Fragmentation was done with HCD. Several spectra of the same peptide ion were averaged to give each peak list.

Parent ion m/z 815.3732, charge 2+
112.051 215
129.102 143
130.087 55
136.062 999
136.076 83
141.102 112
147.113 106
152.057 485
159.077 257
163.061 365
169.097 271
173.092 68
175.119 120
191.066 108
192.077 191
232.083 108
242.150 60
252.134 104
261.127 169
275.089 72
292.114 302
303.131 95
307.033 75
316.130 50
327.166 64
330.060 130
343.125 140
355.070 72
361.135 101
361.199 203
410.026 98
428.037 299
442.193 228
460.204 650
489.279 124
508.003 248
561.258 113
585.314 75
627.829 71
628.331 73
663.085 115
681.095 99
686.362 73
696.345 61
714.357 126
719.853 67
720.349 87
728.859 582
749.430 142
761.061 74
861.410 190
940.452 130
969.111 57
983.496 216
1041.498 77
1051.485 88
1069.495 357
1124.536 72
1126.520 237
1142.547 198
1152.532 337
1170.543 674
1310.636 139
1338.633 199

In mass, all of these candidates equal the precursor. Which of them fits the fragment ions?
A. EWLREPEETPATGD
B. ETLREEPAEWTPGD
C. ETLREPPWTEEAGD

A, EWLREPEETPATGD.

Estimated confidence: firm, 99%
Peak labels: y2 191.066; y3 292.114; b2 316.130; internal PATG 327.166; y5-H2O 442.193; y5 460.204; y6 561.258; b4 585.314; a5 686.362; b5-H2O 696.345; b5 714.357; b12 2+ 720.349; b7 940.452; a8 1041.498; b8-H2O 1051.485; b8 1069.495; a9 1142.547; b9-H2O 1152.532; b9 1170.543; a11 1310.636; b11 1338.633